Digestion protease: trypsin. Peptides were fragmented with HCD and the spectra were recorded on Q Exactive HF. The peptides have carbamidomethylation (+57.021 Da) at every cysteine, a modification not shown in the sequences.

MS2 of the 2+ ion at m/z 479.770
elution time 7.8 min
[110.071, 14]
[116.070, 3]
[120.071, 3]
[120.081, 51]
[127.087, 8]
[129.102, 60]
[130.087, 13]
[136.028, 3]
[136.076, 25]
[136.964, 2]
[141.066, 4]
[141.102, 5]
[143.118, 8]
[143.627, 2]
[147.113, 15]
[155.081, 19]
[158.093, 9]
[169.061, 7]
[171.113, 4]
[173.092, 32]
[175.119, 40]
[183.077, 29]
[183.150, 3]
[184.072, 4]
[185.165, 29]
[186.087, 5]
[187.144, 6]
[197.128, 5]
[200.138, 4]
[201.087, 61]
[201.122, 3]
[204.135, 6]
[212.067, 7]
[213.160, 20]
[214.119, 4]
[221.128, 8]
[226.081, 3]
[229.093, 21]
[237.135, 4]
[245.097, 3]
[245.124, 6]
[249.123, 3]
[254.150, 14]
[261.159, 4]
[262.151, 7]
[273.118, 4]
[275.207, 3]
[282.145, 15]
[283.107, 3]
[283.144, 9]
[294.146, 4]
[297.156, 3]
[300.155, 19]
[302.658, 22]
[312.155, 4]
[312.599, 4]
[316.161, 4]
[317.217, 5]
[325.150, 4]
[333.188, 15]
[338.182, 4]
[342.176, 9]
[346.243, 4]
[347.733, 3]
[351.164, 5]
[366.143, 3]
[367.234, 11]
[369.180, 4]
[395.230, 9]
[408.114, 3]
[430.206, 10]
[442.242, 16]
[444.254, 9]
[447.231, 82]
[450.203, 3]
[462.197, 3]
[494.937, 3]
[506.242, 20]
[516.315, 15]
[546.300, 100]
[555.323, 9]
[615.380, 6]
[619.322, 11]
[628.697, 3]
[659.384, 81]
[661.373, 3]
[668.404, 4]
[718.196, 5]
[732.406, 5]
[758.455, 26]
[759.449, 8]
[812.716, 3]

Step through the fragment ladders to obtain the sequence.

The precursor at m/z 479.770 with charge 2+ has a neutral mass of 957.525 Da.

The y ladder begins at 19.018 (water plus a proton) and is read from the C-terminus:
y1 175.119: +156.101 = R
y2 262.151: +87.032 = S
y3 333.188: +71.037 = A
y4 447.231: +114.043 = N
y5 546.300: +99.069 = V
y6 659.384: +113.084 = L/I
y7 758.455: +99.071 = V
Between the last y ion and the whole peptide (MH+): 200.08 = perhaps A + E (order unknown)

b series, read from the N-terminus, starting from a proton (1.007):
b2 201.087: +200.080 = perhaps A + E (order unknown)
b3 300.155: +99.068 = V

Partial sequence: [200.080 Da]VLVNASR. Read L as L or I.

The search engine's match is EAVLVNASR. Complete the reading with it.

- EA: calculated 200.080, observed 200.080
The whole peptide comes to 957.524 Da, against 957.525 measured.

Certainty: very strong
Assignments: {"546.30": "y5+", "447.23": "y4+", "659.38": "y6+", "201.09": "b2+", "175.12": "y1+", "173.09": "a2+", "183.08": "b2-H2O+", "185.17": "internal-VL-CO", "758.46": "y7+", "213.16": "internal-VL", "300.16": "b3+", "333.19": "y3+", "282.15": "b3-H2O+", "430.21": "y4-NH3+", "158.09": "y1-NH3+", "395.23": "b4-H2O+", "143.12": "internal-AV-CO", "262.15": "y2+", "245.12": "y2-NH3+", "186.09": "internal-NA", "273.12": "internal-NAS", "316.16": "y3-NH3+", "171.11": "internal-AV", "214.12": "internal-VN"}